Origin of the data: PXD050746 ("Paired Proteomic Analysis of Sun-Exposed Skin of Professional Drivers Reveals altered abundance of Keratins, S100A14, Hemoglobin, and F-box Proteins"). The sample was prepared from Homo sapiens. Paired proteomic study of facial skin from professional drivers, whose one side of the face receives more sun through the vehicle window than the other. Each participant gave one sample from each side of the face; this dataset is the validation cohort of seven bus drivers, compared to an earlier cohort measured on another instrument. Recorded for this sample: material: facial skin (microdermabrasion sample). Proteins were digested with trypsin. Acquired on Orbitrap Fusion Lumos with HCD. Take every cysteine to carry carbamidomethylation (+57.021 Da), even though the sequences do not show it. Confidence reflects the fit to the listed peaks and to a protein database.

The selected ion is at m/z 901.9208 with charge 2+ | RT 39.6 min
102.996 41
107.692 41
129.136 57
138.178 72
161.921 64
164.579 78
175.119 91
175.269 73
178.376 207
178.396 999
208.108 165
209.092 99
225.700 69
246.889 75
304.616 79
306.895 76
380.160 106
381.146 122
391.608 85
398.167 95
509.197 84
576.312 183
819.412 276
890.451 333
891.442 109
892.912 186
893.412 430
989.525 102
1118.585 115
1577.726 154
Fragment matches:
- y1, 175.12
- y6, 576.31
- y8, 819.41
- y9, 890.45
- y10, 989.53
- y15, 1577.73
- b4, 398.17
- b2-H2O, 208.11
- b2-NH3, 209.09
- b4-H2O, 380.16
- b4-NH3, 381.15
- b5-NH3, 509.20
- precursor-H2O(2+), 892.91
- precursor-NH3(2+), 893.41
First choice: QPGDQCQVAGWGTTAAR (confidence 90%)
PTMs: only the fixed ones | Formula: C74H115N25O26S | Theoretical neutral mass: 1801.8166 Da | Share of listed intensity explained: 52% | Bond coverage: 7 of 16 | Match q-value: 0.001 | Taxon: Homo sapiens | Specificity: one end was not made by the enzyme | Order taken from the database: Q1-P2, G3-D4, Q5-Q7, G10-W11, G12-A16